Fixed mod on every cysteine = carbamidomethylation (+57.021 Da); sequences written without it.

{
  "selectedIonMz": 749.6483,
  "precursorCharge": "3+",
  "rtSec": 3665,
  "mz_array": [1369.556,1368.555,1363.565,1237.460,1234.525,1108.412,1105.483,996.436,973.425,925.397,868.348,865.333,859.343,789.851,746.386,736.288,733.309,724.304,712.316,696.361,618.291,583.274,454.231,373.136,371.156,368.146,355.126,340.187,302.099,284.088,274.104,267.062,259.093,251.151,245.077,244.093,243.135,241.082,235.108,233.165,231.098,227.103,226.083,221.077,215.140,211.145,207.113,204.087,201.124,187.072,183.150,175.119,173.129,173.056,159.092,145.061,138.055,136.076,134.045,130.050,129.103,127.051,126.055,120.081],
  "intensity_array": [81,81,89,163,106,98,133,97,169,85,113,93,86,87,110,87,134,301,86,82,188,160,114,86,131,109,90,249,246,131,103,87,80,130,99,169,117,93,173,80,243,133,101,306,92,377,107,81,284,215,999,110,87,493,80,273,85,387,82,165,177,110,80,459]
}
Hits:
1) DGEPIENEEEDDEKHIFSD [0.99]
Mods: none | Chemical formula: C93H135N23O42 | Precursor error: +4.3 ppm | Bond coverage: 11 of 18 | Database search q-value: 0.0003 | Source protein: Neural cell adhesion molecule 1 (Ncam1, P13595) | Precursor neutral mass: 2245.923 Da | Peptide ends: one end was not made by the enzyme
Peaks accounted for: {"b2": 173.056, "imm(F)": 120.081, "y2": 221.077, "a2": 145.061, "int. EPI": 340.187, "b3": 302.099, "y5": 618.291, "y16++": 973.425, "int. PIENE": 583.274, "y9": 1105.483, "b3-H2O": 284.088, "int. PIEN": 454.231, "y14++": 868.348, "y6": 746.386, "y3": 368.146, "y10": 1234.525, "a3": 274.104, "int. ENE-H2O": 355.126, "y11": 1363.565, "int. ENE": 373.136, "y14-H2O++": 859.343, "int. PIENEE": 712.316, "y1": 134.045}

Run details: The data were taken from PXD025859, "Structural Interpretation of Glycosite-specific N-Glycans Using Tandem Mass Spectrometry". The study develops StrucGP, an algorithm for interpreting site-specific N-glycan structures on intact glycopeptides from tandem mass spectra. Intact glycopeptides from mouse brain, Drosophila cells and a mixture of four standard glycoproteins were analysed, using different combinations of desalting and enrichment columns and exoglycosidase digestions (sialidase, fucosidase, hexosaminidase, galactosidase) to validate the structure assignments. Sample details: organism: Mus musculus; material: brain; treatment: sialidase. Cleavage enzyme: trypsin. Run on Orbitrap Fusion Lumos, fragmented with HCD.